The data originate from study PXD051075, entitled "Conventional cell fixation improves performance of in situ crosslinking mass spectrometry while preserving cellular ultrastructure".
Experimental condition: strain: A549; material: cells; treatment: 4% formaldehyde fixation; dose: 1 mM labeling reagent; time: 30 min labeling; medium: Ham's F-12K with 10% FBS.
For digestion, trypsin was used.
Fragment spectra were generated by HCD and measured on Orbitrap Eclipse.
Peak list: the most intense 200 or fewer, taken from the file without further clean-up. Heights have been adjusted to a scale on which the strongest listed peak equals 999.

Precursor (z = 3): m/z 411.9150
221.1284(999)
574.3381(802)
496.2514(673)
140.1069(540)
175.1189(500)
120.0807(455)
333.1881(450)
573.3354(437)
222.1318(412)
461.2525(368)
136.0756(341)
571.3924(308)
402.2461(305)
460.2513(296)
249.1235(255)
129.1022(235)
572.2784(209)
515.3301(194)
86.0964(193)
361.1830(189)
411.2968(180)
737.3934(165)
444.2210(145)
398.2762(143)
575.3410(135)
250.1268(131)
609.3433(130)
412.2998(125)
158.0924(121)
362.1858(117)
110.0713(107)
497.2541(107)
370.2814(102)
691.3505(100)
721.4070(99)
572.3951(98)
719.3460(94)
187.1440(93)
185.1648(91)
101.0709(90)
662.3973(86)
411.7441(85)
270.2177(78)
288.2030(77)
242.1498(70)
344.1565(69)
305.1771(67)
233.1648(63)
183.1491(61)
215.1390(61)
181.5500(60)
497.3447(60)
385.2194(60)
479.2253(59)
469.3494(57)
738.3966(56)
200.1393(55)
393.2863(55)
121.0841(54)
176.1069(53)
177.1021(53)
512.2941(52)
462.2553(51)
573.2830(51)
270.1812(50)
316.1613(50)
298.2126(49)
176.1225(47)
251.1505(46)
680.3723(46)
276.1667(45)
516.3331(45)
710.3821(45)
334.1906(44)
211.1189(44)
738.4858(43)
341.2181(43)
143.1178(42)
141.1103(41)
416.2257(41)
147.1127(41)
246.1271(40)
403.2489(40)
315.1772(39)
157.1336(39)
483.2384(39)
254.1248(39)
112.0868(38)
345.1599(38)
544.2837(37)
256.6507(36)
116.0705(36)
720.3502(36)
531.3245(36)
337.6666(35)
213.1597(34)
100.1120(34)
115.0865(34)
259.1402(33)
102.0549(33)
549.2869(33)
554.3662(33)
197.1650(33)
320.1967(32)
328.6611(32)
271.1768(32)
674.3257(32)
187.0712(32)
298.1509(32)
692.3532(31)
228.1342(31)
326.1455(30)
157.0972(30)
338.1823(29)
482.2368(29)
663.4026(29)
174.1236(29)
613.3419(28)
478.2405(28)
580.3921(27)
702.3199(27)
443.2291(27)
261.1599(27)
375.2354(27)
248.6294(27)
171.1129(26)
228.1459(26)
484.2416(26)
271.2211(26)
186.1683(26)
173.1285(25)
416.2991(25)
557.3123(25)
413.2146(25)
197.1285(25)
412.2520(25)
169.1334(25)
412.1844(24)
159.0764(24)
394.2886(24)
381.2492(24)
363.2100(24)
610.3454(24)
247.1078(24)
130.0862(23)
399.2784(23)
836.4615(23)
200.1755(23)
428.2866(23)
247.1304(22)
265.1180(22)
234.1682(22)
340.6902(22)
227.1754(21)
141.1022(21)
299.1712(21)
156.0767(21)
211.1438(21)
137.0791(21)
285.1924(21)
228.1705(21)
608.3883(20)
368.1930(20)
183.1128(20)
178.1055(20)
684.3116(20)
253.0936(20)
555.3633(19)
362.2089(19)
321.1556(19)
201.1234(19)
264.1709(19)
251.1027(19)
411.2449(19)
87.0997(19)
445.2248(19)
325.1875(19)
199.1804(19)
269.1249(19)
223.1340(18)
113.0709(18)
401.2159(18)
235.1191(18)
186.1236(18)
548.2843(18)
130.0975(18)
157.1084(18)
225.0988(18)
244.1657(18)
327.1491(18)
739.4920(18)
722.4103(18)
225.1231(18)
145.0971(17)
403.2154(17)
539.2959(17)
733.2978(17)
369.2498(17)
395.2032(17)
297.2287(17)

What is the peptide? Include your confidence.
KVGIVGK[Propionyl]YGTR (fairly confident)

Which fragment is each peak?
imm(L/I) at 86.0964; imm(L/I) 13C at 87.0997; imm(R-NH3) at 112.0868; imm(Y) at 136.0756; imm(Y) 13C at 137.0791; y1-H2O at 157.1084; y1-NH3 at 158.0924; y1 at 175.1189; y1 13C at 176.1225; a2 at 200.1755; b2-NH3 at 211.1438; b2 at 228.1705; y4++ at 248.6294; y2-NH3 at 259.1402; VGI internal at 270.1812; y2 at 276.1667; b3 at 285.1924; y3-H2O at 315.1772; y3-NH3 at 316.1613; y3 at 333.1881; y3 13C at 334.1906; y5++ at 340.6902; VGK[Propionyl] internal at 341.2181; VGIV internal at 369.2498; a4 at 370.2814; b4-NH3 at 381.2492; b4 at 398.2762; b4 13C at 399.2784; a5 at 469.3494; y4-H2O at 478.2405; y4-NH3 at 479.2253; y4 at 496.2514; y4 13C at 497.2541; b5 at 497.3447; b6 at 554.3662; y5 at 680.3723; y6 at 737.3934; y6 13C at 738.3966; b7 at 738.4858; b7 13C at 739.4920; y7 at 836.4615

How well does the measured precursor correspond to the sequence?
The expected m/z is 411.9153, making the error -0.8 ppm.

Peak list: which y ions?
y1, y2, y3, y4, y5, y6 and y7.

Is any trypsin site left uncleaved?
Yes, 1: after K1.

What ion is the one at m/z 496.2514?
Ion y4 is the peak at m/z 496.2514: the last 4 residues (YGTR), charge 1+.